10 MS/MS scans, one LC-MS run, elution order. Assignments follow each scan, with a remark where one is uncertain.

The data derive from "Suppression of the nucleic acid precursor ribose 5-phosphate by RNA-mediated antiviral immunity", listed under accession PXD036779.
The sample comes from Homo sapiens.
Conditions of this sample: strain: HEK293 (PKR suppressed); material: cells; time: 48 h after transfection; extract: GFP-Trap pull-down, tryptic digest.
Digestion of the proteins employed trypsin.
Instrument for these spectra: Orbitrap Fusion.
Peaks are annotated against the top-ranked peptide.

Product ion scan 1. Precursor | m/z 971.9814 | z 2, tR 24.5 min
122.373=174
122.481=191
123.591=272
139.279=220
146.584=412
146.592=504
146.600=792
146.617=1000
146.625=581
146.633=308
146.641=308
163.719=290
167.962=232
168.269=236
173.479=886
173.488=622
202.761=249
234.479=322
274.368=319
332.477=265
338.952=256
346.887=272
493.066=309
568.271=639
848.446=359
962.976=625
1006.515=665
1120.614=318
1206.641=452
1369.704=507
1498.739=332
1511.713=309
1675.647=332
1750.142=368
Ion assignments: y10 (1006.52), precursor-H2O++ (962.98), y13 (1369.70), y12 (1206.64), y8 (848.45), y14 (1498.74)
Peptide matches:
- MGQKEYSIGTGSTKQEAK [good]
Theoretical neutral mass: 1941.9466 Da; Explained intensity: 21%; Cleavages seen: 5 of 17; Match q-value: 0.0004

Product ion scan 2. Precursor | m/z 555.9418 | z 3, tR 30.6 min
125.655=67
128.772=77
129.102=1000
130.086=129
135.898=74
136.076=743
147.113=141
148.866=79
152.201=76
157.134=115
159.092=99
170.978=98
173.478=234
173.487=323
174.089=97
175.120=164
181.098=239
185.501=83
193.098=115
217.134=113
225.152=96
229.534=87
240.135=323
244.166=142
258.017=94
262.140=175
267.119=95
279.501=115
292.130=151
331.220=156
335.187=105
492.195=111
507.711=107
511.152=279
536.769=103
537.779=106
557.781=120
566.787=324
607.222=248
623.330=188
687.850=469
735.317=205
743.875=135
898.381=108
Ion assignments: imm. Y (136.08), y12++ (687.85), y10++ (566.79), y11++ (623.33), y1 (175.12), y2 (331.22), b2 (292.13), y10-H2O++ (557.78)
Peptide matches:
- YQELPNSGPPHDRR [good]
Theoretical neutral mass: 1664.8019 Da; Explained intensity: 29%; Cleavages seen: 5 of 13; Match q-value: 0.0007

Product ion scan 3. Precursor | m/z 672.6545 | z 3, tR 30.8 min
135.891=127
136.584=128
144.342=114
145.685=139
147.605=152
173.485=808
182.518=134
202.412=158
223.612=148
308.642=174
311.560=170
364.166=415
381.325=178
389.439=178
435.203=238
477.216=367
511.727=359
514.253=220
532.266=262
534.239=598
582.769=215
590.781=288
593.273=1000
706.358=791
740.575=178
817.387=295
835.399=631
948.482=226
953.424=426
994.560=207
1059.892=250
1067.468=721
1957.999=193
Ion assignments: y6 (593.27), y7 (706.36), b10 (1067.47), y8 (835.40), b10++ (534.24), b9 (953.42), y3 (364.17), b9++ (477.22), y8-H2O (817.39), b11++ (590.78), b5 (532.27), y4 (435.20), y9 (948.48), b5-H2O (514.25)
Peptide matches:
- TGVHHYSGNNIELGTAC(cam)GK at M+1 [good]
Theoretical neutral mass: 2013.9327 Da; Explained intensity: 62%; Cleavages seen: 8 of 18

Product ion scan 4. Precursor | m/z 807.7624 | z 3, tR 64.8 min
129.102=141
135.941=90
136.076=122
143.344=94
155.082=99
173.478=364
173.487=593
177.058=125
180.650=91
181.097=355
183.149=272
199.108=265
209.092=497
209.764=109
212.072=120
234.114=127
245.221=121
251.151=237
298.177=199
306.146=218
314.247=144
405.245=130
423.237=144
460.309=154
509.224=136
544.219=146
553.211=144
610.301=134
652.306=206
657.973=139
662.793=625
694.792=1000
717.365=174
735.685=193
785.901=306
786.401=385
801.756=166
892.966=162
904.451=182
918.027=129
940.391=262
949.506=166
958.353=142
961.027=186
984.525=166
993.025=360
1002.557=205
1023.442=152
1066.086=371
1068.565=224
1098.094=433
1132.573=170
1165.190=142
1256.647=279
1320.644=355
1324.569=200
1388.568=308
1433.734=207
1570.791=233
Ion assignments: b2-H2O (209.09), y19++ (1098.09), y13++ M+1 (786.40), y19-CH4SO++ (1066.09), y17++ (993.03), y11 (1320.64), y13++ (785.90), y11-CH4SO (1256.65), a2 (199.11), y13 (1570.79), y9-CH4SO (1068.57), b3-H2O (306.15), y12 (1433.73), int(PLS) (298.18), y17-CH4SO++ (961.03), y12++ (717.37), y9 (1132.57), y16++ (949.51), precursor-H2O+++ (801.76), y15++ (892.97), y1-H2O (129.10), y10++ (610.30)
Peptide matches:
- EPPLSLTIHLTSPVVREEM(ox)EK [good]
Theoretical neutral mass: 2420.2621 Da; Explained intensity: 41%; Cleavages seen: 9 of 20; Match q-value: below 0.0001

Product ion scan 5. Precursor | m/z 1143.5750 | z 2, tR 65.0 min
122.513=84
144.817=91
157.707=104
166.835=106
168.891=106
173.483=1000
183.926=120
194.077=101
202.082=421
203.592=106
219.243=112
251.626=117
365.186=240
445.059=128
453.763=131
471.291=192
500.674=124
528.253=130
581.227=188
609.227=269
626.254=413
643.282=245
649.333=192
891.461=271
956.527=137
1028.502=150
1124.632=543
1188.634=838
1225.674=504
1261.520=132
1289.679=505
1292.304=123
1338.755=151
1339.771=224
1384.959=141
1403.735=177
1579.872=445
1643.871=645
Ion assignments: y11 (1188.63), y16 (1643.87), y11-CH4SO (1124.63), y12 (1289.68), y12-CH4SO (1225.67), y16-CH4SO (1579.87), b2 (202.08), b6-NH3 (626.25), y8 (891.46), b6 (643.28), y3 (365.19), y6 (649.33), y5-CH4SO (471.29)
Peptide matches:
- SNVNNNPGSITPTVELNGLAM(ox)K [good]
Theoretical neutral mass: 2285.1322 Da; Explained intensity: 56%; Cleavages seen: 7 of 21; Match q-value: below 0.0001

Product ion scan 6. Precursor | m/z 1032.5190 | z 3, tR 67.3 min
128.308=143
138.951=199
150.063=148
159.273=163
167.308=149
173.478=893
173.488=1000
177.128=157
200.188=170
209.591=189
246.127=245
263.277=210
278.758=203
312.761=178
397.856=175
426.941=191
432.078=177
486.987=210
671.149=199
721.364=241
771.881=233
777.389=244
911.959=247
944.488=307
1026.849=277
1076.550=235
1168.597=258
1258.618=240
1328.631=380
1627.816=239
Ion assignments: y11 (1328.63), y8 (944.49), precursor-NH3+++ (1026.85), y10 (1168.60), a2 (246.13), b14++ (777.39), b19++ (1076.55), y13++ (771.88)
Peptide matches:
- C(cam)LTLTPRPATEAELLTC(cam)HSAEYVGHLR [tentative]

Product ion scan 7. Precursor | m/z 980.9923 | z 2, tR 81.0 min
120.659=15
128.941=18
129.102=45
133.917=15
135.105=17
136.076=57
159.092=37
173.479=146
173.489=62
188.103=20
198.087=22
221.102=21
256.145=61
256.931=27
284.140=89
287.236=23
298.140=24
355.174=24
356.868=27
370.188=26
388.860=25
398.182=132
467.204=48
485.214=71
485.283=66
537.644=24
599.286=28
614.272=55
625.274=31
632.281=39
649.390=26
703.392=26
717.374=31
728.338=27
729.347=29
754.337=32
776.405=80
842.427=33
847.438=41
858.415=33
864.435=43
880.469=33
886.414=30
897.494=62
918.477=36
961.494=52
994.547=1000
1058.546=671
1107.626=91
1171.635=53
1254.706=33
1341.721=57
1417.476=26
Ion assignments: y10-CH4SO (994.55), y10 (1058.55), int(PWN) (398.18), y11-CH4SO (1107.63), int(PWNS) (485.21), y9-CH4SO (897.49), y11 (1171.64), y9 (961.49), y8 (864.44), int(PWNSF) (632.28), imm. W (159.09), y12-CH4SO (1254.71), b6-H2O (625.27), b8-NH3 (886.41), y7-CH4SO (703.39), int(APW) (355.17)
Peptide matches:
- SAPWNSFLPPPPPM(ox)PGPR [tentative]

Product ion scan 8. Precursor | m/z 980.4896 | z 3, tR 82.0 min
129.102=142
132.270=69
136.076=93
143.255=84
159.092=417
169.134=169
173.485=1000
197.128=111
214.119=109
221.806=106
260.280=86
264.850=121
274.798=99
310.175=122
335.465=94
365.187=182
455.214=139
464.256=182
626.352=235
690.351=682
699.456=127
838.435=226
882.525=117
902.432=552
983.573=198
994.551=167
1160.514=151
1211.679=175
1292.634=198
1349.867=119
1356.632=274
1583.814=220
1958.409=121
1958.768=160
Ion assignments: y6 (690.35), y8 (902.43), imm. W (159.09), y12 (1356.63), y6-CH4SO (626.35), y8-CH4SO (838.44), b14 (1583.81), y12-CH4SO (1292.63), b9 (983.57), y3 (365.19), y4 (464.26), b11 (1211.68), int(PV-CO) (169.13), y10 (1160.51), y1-H2O (129.10), int(PVEE) (455.21), b8 (882.53), int(PV) (197.13), int(NV) (214.12)
Peptide matches:
- VKVWGNVVTVEWADPVEEPDPEVM(ox)AK [good]
Theoretical neutral mass: 2938.4423 Da; Explained intensity: 64%; Cleavages seen: 9 of 25; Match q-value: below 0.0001

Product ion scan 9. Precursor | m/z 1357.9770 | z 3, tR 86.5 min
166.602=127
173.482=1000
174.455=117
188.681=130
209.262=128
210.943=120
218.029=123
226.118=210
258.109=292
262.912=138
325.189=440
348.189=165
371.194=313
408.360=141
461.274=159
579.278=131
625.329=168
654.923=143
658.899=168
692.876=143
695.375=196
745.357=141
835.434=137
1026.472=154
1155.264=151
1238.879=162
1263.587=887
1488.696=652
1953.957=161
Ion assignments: y11 (1263.59), y13 (1488.70), int(PVQ) (325.19), b3 (371.19), b2 (258.11), int(QP) (226.12), b6 (695.38), y3 (348.19), y4 (461.27), y7 (835.43)
Peptide matches:
- QEIPVQPTTSYSIQNLYSYENQPQPSDEC(cam)TLLSNK [tentative]

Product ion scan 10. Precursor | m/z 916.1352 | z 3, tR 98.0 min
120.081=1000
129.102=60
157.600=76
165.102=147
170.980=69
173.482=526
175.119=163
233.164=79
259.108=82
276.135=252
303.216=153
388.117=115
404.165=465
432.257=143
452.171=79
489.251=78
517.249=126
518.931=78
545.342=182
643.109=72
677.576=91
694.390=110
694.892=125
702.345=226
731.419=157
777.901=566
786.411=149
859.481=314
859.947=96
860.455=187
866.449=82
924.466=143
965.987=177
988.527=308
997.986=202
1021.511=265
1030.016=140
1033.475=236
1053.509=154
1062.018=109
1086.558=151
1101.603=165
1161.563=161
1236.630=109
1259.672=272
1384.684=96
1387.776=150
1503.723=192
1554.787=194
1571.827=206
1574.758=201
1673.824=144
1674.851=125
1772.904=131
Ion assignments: imm. F (120.08), b2 (276.14), y8 (1033.48), y13 (1574.76), y12 (1503.72), y1 (175.12), y9 (1161.56), y19++ (1086.56), y14 (1673.82), y15 (1772.90), b2-NH3 (259.11)
Peptide matches:
- FQADLQTAVVVANDIKC(cam)EAQQELR [good]
Theoretical neutral mass: 2745.3756 Da; Explained intensity: 27%; Cleavages seen: 9 of 23; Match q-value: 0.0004